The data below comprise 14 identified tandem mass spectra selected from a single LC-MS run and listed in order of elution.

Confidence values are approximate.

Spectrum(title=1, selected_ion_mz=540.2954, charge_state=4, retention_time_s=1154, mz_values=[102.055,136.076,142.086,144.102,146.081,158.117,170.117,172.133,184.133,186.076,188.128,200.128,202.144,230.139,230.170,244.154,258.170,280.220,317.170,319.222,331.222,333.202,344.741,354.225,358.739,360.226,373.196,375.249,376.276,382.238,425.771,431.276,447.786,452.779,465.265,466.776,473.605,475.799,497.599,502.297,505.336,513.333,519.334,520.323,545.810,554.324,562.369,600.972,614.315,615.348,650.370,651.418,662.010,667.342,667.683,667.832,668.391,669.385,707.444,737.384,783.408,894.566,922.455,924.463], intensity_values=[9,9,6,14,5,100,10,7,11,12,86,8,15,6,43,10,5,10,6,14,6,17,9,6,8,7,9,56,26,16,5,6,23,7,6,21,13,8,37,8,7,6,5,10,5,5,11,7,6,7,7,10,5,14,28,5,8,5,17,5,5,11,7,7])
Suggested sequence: (+229.16)-K(+229.16)ESEASREDEYK(+229.16)
P(correct): 0.99
Monoisotopic mass: 2157.1522 Da | Residues whose order the peaks leave open: K1-E2, S3-E4, R7-E8, E10-Y11
Matched peaks:
ion	m/z
imm E	102.055
imm Y	136.076
tag ion	230.170
b2^2	358.739
y1	376.276
b4^2	466.776
b9^3	497.599
b5^2	502.297
b6^2	545.810
b7-NH3^2	615.348
y3-H2O	650.370
b9-NH3^2	737.384
y4	783.408

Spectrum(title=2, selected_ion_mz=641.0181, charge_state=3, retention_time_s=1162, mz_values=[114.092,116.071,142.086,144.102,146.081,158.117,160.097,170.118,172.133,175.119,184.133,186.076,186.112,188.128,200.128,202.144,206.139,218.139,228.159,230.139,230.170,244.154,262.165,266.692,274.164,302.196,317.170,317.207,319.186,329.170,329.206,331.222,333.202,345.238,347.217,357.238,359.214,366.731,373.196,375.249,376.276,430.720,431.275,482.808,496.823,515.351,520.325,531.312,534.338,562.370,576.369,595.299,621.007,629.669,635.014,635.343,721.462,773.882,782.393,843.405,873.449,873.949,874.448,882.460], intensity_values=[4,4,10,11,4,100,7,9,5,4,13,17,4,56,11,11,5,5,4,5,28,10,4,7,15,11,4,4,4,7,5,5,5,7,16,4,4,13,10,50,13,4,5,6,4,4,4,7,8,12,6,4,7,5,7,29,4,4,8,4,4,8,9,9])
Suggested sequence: (+229.16)-ERSEELSEAERK(+229.16)
P(correct): 0.90
Monoisotopic mass: 1920.0318 Da | Residues whose order the peaks leave open: R2-E5, L6-E8, A9-E10
Matched peaks:
ion	m/z
tag ion	230.170
y2^2	266.692
b1	359.214
y4^2	366.731
y1	376.276
b5^2	430.720
y2-NH3	515.351
y7^2	531.312
b8^2	595.299
p-H2O^3	635.014
p-NH3^3	635.343
b5-NH3	843.405

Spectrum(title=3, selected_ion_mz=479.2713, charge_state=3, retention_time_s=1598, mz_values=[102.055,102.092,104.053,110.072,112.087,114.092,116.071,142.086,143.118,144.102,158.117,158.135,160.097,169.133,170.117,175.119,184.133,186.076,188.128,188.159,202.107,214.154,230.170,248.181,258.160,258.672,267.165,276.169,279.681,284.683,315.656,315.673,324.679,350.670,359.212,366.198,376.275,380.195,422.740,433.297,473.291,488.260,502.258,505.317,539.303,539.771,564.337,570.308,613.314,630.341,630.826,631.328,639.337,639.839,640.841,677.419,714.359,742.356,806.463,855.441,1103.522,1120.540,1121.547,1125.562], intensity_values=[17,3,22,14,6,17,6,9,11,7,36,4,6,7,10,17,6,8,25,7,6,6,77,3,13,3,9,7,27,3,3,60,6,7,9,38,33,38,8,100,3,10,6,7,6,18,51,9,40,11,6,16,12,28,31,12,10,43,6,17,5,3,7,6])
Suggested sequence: (+229.16)-ERDELMGK(+229.16)
P(correct): 0.99
Monoisotopic mass: 1434.7906 Da | Residues whose order the peaks leave open: none
Matched peaks:
ion	m/z
imm E	102.055
imm M	104.053
imm R-NH3	112.087
tag ion	230.170
b2^2	258.160
b3^2	315.673
b1	359.212
y1	376.275
b4^2	380.195
y2	433.297
b6^2	502.258
y7^2	539.303
y3	564.337
b3-NH3	613.314
b3	630.341
y4	677.419
b4-NH3	742.356
y5	806.463
b5-NH3	855.441

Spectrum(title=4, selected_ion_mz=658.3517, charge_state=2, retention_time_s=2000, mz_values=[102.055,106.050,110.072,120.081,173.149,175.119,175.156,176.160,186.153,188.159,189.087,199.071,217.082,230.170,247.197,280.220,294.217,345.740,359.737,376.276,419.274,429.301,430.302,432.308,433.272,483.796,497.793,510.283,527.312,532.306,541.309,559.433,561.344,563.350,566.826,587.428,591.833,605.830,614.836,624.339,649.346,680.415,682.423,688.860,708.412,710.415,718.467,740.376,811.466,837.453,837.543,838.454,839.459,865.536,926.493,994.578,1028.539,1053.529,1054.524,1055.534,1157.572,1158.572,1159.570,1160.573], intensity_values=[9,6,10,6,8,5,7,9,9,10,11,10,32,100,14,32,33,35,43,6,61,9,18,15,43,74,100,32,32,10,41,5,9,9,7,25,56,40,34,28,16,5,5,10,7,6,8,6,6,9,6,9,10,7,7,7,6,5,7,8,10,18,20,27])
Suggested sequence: (+229.16)-K(+229.16)MFESES
P(correct): 0.95
Monoisotopic mass: 1314.6895 Da | Residues whose order the peaks leave open: none
Matched peaks:
ion	m/z
imm E	102.055
y1	106.050
imm F	120.081
y2-H2O	217.082
tag ion	230.170
b4^2	497.793
b5-H2O^2	532.306
b5^2	541.309
a1	559.433
b1	587.428
b6^2	605.830
p-H2O^2	649.346
b2	718.467
a3	837.543
b3	865.536
b4	994.578

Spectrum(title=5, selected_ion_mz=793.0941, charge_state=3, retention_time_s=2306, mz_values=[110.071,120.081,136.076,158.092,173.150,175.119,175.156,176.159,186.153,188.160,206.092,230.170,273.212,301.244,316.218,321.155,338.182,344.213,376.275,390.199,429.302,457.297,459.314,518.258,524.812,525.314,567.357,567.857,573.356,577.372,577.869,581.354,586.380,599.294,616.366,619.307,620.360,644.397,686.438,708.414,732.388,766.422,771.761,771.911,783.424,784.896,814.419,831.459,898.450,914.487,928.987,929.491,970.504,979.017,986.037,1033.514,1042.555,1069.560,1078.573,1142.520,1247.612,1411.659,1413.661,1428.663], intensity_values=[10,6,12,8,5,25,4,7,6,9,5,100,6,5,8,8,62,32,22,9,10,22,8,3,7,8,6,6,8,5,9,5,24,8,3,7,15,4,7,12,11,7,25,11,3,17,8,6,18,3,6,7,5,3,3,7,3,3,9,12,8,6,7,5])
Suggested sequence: (+229.16)-NLYYDEDQK(+229.16)LNM(+15.99)K(+229.16)
P(correct): 0.99
Monoisotopic mass: 2376.2604 Da | Residues whose order the peaks leave open: E6-D7, Q8-K9, L10-M12
Matched peaks:
ion	m/z
imm Y	136.076
tag ion	230.170
a1	316.218
b1	344.213
y1	376.275
a2	429.302
b2	457.297
y2-CH4SO	459.314
y3-CH4SO	573.356
b3	620.360
y4-CH4SO	686.438
p-CH4SO^3	771.761
b4	783.424
b9^2	814.419
b5	898.450
b7	1142.520

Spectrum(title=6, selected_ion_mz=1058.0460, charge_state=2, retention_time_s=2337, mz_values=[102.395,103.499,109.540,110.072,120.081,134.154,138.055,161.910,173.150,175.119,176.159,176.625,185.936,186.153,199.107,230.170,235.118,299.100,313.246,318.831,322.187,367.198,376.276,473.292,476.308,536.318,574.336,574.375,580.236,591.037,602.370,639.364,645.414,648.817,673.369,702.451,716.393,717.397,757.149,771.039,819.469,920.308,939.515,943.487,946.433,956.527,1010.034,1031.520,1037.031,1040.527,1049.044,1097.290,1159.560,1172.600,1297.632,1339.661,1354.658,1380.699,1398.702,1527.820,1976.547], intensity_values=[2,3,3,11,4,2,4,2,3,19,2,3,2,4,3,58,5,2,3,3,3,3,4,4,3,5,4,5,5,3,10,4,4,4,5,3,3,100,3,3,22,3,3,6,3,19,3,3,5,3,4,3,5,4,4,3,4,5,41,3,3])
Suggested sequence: (+42.01)-TTK(+229.16)DPESEHPSVTLFR
P(correct): 0.99
Monoisotopic mass: 2114.0847 Da | Residues whose order the peaks leave open: T1-K3, P5-E6, S7-E8, P10-V12, T13-L14
Matched peaks:
ion	m/z
imm H	110.072
imm F	120.081
y1	175.119
tag ion	230.170
HP internal	235.118
y2	322.187
K(+229.16)D internal	473.292
y4	536.318
TK(+229.16)D internal	574.336
a3	574.375
PESEH internal	580.236
b3	602.370
b9^2	648.817
b4	717.397
y7	819.469
b6	943.487
y8	956.527
p-H2O^2	1049.044
b8	1159.560
y10	1172.600
y12-H2O	1380.699
y12	1398.702

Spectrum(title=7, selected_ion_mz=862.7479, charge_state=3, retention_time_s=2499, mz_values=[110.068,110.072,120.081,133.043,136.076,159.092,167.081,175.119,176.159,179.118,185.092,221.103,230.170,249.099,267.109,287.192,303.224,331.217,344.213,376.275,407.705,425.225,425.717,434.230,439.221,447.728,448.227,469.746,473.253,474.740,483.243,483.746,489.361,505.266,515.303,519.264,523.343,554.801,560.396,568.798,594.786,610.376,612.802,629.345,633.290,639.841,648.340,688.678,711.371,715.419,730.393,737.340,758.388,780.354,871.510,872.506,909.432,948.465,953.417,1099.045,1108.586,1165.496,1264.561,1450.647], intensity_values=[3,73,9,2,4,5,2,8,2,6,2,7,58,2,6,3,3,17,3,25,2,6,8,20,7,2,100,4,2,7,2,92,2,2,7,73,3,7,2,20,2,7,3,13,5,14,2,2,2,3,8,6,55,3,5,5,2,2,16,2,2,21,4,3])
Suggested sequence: (+229.16)-TPSNEHAAVWVPDSEATVC(+57.02)MR
P(correct): 0.99
Monoisotopic mass: 2585.2205 Da | Residues whose order the peaks leave open: P2-S3, P12-D13, S14-E15, A16-M20
Matched peaks:
ion	m/z
imm H	110.072
imm C(cam)	133.043
imm W	159.092
PS-H2O internal	167.081
y1	175.119
PS internal	185.092
tag ion	230.170
EH-H2O internal	249.099
EH internal	267.109
a1	303.224
b1	331.217
b6-H2O^2	439.221
b6^2	448.227
b7-H2O^2	474.740
b7^2	483.746
b3	515.303
b8^2	519.264
b9^2	568.798
b4	629.345
b11^2	711.371
a5	730.393
y6	737.340
b5	758.388
b7-H2O	948.465
y8	953.417
y10	1165.496
y11	1264.561
y12	1450.647

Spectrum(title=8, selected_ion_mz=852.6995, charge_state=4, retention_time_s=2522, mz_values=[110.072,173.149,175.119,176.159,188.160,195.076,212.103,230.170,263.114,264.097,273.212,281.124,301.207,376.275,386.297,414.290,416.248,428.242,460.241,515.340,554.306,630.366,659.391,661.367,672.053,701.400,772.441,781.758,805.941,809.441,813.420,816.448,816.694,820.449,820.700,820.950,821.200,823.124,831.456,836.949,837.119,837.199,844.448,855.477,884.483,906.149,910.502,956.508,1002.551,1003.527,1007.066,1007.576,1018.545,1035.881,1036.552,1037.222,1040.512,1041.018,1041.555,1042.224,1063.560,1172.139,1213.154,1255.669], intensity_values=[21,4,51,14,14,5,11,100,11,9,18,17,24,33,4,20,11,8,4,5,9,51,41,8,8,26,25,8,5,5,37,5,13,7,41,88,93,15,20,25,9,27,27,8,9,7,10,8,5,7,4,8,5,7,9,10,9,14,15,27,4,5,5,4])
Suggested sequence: (+229.16)-AITDAAM(+15.99)M(+15.99)AEELK(+229.16)K(+229.16)EQDTSAHLER
P(correct): 0.90
Monoisotopic mass: 3406.7681 Da | Residues whose order the peaks leave open: M7-E11, L12-D17, T18-A20, H21-E23
Matched peaks:
ion	m/z
imm H	110.072
y1	175.119
tag ion	230.170
a1	273.212
b1	301.207
a2	386.297
b2	414.290
b3	515.340
y4	554.306
b4	630.366
b5	701.400
b6	772.441
y7	813.420
b7-CH4SO	855.477
y13^2	1007.066
y13^2 13C	1007.576

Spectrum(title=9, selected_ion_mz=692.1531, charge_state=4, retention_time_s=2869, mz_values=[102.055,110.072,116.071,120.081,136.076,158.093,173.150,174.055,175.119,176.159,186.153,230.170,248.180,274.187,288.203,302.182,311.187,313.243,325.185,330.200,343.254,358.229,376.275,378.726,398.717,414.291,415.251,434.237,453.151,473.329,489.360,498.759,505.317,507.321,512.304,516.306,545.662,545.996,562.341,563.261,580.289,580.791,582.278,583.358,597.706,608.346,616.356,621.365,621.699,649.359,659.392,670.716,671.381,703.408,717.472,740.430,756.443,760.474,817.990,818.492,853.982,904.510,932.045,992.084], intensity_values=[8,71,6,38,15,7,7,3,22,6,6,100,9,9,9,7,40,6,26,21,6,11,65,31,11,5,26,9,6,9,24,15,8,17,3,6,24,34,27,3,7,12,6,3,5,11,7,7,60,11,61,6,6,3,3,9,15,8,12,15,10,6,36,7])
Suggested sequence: (+229.16)-FK(+229.16)ALEK(+229.16)DDLDFPPGEK(+229.16)
P(correct): 0.99
Monoisotopic mass: 2764.5823 Da | Residues whose order the peaks leave open: F1-D7
Matched peaks:
ion	m/z
imm E	102.055
imm F	120.081
tag ion	230.170
y4^2	330.200
y1	376.275
y5^2	378.726
y2	505.317
b7^3	507.321
b8^3	545.662
b8^3 13C	545.996
y3	562.341
b9^3	583.358
b10^3	621.699
y4	659.392
b11^3	670.716
b2-NH3	717.472
y5	756.443
b7^2	760.474
b8^2	817.990
b8^2 13C	818.492
b10^2	932.045

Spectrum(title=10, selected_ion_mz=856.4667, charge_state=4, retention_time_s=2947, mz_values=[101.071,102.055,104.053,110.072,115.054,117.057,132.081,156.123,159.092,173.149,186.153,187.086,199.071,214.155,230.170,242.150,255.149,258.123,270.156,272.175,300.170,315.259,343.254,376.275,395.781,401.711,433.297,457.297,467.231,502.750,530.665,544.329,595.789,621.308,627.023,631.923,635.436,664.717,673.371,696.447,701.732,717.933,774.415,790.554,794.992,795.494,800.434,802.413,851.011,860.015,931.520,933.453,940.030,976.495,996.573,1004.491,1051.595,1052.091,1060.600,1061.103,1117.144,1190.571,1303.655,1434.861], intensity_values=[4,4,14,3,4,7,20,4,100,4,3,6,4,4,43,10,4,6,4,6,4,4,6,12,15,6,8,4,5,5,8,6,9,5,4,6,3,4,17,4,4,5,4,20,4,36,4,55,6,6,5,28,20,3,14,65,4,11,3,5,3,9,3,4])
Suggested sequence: (+229.16)-IGGSEEMAWLQIC(+57.02)EPTEK(+229.16)DK(+229.16)GK(+229.16)
P(correct): 0.99
Monoisotopic mass: 3421.8397 Da | Residues whose order the peaks leave open: P15-T16, K18-D19
Matched peaks:
ion	m/z
imm Q	101.071
imm E	102.055
imm M	104.053
imm W	159.092
LQ-CO internal	214.155
tag ion	230.170
LQ internal	242.150
AW internal	258.123
WL-CO internal	272.175
WL internal	300.170
a1	315.259
b1	343.254
y1	376.275
y3^2	395.781
y2	433.297
b3	457.297
y8^3	530.665
b4	544.329
y10^3	627.023
y5^2	631.923
y11^3	664.717
b5	673.371
y6^2	696.447
a6	774.415
y3	790.554
y8^2	795.494
PTEK(+229.16)D internal	800.434
b6	802.413
y9-H2O^2	851.011
y9^2	860.015
y10-NH3^2	931.520
b7	933.453
y10^2	940.030
a8	976.495
y11^2	996.573
b8	1004.491
y12-H2O^2	1051.595
y12-NH3^2	1052.091
y12^2	1060.600
y12^2 13C	1061.103
y13^2	1117.144
b9	1190.571
b10	1303.655

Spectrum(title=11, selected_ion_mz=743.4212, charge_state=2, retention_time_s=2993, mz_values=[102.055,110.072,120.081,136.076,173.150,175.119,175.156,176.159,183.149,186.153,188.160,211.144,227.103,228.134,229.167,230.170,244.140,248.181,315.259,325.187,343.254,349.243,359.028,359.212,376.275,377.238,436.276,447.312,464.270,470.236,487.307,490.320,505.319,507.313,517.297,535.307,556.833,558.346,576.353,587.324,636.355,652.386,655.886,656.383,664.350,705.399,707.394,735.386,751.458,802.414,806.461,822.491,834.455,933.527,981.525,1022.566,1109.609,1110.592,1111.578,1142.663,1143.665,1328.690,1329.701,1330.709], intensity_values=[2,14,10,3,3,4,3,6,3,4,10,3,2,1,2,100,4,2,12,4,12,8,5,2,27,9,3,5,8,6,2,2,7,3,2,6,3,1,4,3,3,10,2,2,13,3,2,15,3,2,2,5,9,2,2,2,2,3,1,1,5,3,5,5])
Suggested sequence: (+229.16)-FSAEAVFEK(+229.16)
P(correct): 0.99
Monoisotopic mass: 1484.8281 Da | Residues whose order the peaks leave open: none
Matched peaks:
ion	m/z
imm E	102.055
imm F	120.081
tag ion	230.170
a1	349.243
y1	376.275
b1	377.238
a2	436.276
b2	464.270
y2-H2O	487.307
y2	505.319
a3	507.313
b3-H2O	517.297
b3	535.307
a4	636.355
y3	652.386
b4	664.350
a5	707.394
b5	735.386
y4	751.458
a6	806.461
y5	822.491
b6	834.455
y6-H2O	933.527
b7	981.525
y7	1022.566
y8	1109.609

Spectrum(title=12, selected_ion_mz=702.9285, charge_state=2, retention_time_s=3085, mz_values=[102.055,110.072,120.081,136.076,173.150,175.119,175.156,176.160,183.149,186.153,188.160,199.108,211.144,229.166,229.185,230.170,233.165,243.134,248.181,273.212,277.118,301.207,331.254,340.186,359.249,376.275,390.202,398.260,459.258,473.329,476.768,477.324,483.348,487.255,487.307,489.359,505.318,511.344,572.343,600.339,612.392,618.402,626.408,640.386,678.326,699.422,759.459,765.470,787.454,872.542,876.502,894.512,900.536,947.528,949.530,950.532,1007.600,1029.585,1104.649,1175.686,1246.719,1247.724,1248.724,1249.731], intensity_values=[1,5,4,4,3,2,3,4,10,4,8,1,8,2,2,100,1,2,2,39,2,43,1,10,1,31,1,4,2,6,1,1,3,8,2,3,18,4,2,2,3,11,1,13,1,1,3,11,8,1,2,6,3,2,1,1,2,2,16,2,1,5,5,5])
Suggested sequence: (+229.16)-APLEFIEK(+229.16)
P(correct): 0.99
Monoisotopic mass: 1403.8430 Da | Residues whose order the peaks leave open: none
Matched peaks:
ion	m/z
imm E	102.055
imm F	120.081
PL-CO internal	183.149
PL internal	211.144
tag ion	230.170
LE internal	243.134
a1	273.212
EF internal	277.118
b1	301.207
PLE internal	340.186
y1-NH3	359.249
y1	376.275
LEF internal	390.202
b2	398.260
a3	483.348
PLEF internal	487.255
y2-H2O	487.307
y2	505.318
b3	511.344
PLEFI internal	600.339
a4	612.392
y3	618.402
b4	640.386
a5	759.459
y4	765.470
b5	787.454
a6	872.542
y5-H2O	876.502
y5	894.512
b6	900.536
y6	1007.600
b7	1029.585
y7	1104.649

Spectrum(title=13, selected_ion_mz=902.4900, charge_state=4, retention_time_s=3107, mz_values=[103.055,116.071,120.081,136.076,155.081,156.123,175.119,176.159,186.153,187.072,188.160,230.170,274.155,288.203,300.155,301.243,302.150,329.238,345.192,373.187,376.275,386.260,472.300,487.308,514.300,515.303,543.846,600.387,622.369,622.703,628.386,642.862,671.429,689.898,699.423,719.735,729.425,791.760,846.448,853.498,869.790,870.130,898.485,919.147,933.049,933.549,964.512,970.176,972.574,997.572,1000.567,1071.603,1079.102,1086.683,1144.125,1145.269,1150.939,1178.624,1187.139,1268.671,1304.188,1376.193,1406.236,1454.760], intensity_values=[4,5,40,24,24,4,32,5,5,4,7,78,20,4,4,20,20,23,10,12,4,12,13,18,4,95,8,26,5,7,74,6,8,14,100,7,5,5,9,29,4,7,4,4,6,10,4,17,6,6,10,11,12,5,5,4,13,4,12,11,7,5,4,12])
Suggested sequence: (+229.16)-VGEIAPGFAYSEYEK(+229.16)EYEK(+229.16)EQALIR
P(correct): 0.99
Monoisotopic mass: 3605.9226 Da | Residues whose order the peaks leave open: S11-E12, K15-E16, Y17-E18, Q21-L23
Matched peaks:
ion	m/z
imm F	120.081
imm Y	136.076
PG internal	155.081
y1	175.119
GE internal	187.072
tag ion	230.170
y2	288.203
GEI internal	300.155
a1	301.243
PGF internal	302.150
b1	329.238
APGF internal	373.187
b2	386.260
a3	487.308
b3	515.303
y7^2	543.846
y5	600.387
y11^3	622.369
y11^3 13C	622.703
b4	628.386
a5	671.429
y9^2	689.898
b5	699.423
y13^3	719.735
y6	729.425
y15^3	791.760
b7	853.498
y17^3	869.790
y17^3 13C	870.130
y11^2	933.049
y11^2 13C	933.549
y20^3	970.176
a8	972.574
y12^2	997.572
b8	1000.567
b9	1071.603
y13^2	1079.102
y7	1086.683
y15-NH3^2	1178.624
y15^2	1187.139
y16^2	1268.671
y17^2	1304.188
y19^2	1406.236
y20^2	1454.760

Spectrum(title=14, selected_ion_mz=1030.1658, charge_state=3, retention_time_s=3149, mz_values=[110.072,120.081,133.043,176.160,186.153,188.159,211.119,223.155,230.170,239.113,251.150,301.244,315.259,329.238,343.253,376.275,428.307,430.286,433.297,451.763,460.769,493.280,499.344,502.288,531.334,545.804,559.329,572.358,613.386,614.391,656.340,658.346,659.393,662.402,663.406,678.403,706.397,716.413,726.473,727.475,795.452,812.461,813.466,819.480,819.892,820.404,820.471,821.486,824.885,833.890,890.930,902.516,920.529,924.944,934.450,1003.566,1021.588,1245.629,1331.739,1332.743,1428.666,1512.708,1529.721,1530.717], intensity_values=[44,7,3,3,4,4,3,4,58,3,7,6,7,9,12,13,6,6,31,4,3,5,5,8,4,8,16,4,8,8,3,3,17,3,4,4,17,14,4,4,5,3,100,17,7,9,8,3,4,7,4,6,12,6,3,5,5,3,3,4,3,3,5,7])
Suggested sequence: (+229.16)-LSEFLTTSC(+57.02)C(+57.02)THLSFM(+15.99)DPGPEGK(+229.16)
P(correct): 0.99
Monoisotopic mass: 3087.4757 Da | Residues whose order the peaks leave open: T7-C10, L13-D17, P20-E21
Matched peaks:
ion	m/z
imm H	110.072
imm F	120.081
imm C(cam)	133.043
TH-CO internal	211.119
HL-CO internal	223.155
tag ion	230.170
TH internal	239.113
HL internal	251.150
a1	315.259
b1	343.253
y1	376.275
b2	430.286
y2	433.297
a3	531.334
b3	559.329
y4	659.393
a4	678.403
b4	706.397
y5	716.413
y6-H2O	795.452
y6	813.466
b5	819.480
b12-H2O^2	824.885
b12^2	833.890
b6-H2O	902.516
b6	920.529
b14-H2O^2	924.944
b7-H2O	1003.566
y10-CH4SO	1245.629
b10	1428.666
b11	1529.721
b11 13C	1530.717
Probable co-eluting peptide: (+229.16)-VVANLPESELLGTQK(+229.16), charge 2, m/z 1028.61; its peaks: b2 428.307, b3 499.344, b4 613.386, y4 662.402, b5 726.473

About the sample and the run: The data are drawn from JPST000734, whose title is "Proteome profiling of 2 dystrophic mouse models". This one is from Mus musculus. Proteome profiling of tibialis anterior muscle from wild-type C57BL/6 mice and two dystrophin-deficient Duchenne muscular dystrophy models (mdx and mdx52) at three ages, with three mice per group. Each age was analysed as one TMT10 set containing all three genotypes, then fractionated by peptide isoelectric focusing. Sample conditions: strain: C57BL/6 background; material: tibialis anterior muscle; health: mixed: healthy and Duchenne muscular dystrophy models; multiplexed genotypes: wild type, mdx, mdx52 (3 mice each); fraction: IEF fraction 57. Protein digestion was performed with trypsin. Note that the data were acquired on Q Exactive with HCD fragmentation.